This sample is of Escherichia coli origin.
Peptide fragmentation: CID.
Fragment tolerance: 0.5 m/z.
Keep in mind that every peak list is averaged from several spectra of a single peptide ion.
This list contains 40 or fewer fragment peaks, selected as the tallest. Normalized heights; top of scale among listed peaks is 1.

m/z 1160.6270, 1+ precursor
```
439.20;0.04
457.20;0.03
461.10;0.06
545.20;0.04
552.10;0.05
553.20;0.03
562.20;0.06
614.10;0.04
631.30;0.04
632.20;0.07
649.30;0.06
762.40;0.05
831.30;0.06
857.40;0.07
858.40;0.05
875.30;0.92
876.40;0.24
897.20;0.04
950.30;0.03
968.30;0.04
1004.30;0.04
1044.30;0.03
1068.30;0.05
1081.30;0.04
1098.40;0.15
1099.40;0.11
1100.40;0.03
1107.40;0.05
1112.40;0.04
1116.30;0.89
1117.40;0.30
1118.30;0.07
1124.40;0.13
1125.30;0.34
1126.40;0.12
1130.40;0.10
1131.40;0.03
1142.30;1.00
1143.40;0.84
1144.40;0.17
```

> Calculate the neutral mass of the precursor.
The neutral mass is 1159.620 Da, from (m/z − 1.00728) × 1.

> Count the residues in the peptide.
12 residues in total.

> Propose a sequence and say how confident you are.
1. GVELLSTGGTAR [99%]

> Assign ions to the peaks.
875.30 → y9
876.40 → y9 M+1
1142.30 → precursor-H2O

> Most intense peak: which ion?
That's precursor-H2O at m/z 1142.30, in other words the whole peptide after loss of water.

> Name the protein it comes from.
Bifunctional purine biosynthesis protein PurH (purH, P15639), residues 31 to 42.